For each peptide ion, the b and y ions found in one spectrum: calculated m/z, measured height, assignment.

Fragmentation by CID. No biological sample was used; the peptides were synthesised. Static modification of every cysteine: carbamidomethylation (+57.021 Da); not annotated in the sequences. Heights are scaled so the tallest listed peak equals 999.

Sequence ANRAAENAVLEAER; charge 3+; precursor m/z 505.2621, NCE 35
175.12 40 y1, 186.09 10 b2, 304.16 60 y2, 309.17 190 y5^2, 342.19 20 b3,
358.70 130 y6^2, 364.18 40 b7^2, 375.20 240 y3, 394.22 20 y7^2, 399.70 260 b8^2,
413.23 20 b4, 449.23 709 b9^2, 451.24 70 y8^2, 484.26 100 b5, 570.29 240 b11^2,
586.80 10 y11^2, 605.81 90 b12^2, 613.31 60 b6, 617.33 999 y5, 664.85 20 y12^2,
670.33 60 b13^2, 716.39 190 y6, 727.35 30 b7, 787.43 20 y7, 798.39 170 b8,
897.45 120 b9

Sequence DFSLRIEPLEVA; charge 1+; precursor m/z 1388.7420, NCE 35
528.30 20 y5, 619.32 50 b5, 732.40 20 b6, 861.45 190 b7, 926.53 20 y8,
1039.61 20 y9, 1071.58 30 b9, 1126.65 40 y10, 1200.63 290 b10, 1273.72 999 y11,
1299.69 70 b11

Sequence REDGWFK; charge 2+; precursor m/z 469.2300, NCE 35
147.11 120 y1, 286.15 30 b2, 294.18 220 y2, 322.64 10 b5^2, 391.18 10 y6^2,
396.18 40 b6^2, 401.18 599 b3, 458.20 70 b4, 480.26 10 y3, 537.28 470 y4,
644.28 689 b5, 652.31 40 y5, 781.35 30 y6, 791.35 999 b6

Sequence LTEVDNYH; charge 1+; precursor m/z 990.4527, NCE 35
319.14 130 y2, 344.18 40 b3, 433.18 400 y3, 443.25 110 b4, 548.21 430 y4,
558.28 120 b5, 647.28 539 y5, 672.32 170 b6, 776.32 340 y6, 835.38 999 b7,
877.37 70 y7

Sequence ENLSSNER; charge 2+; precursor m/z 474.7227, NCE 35
175.12 93 y1, 244.09 116 b2, 296.64 12 y5^2, 304.16 105 y2, 353.18 197 y6^2,
357.18 128 b3, 410.20 139 y7^2, 418.20 349 y3, 444.21 105 b4, 505.24 604 y4,
592.27 999 y5, 645.28 46 b6, 705.35 197 y6, 774.33 35 b7, 819.40 23 y7

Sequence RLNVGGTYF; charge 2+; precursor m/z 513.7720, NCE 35
166.09 290 y1, 270.19 20 b2, 329.15 380 y2, 349.70 40 b7^2, 384.24 80 b3,
430.20 60 y3, 431.23 250 b8^2, 483.30 270 b4, 487.22 50 y4, 540.33 60 b5,
544.24 90 y5, 597.35 70 b6, 643.31 70 y6, 698.39 529 b7, 757.35 20 y7,
861.46 999 b8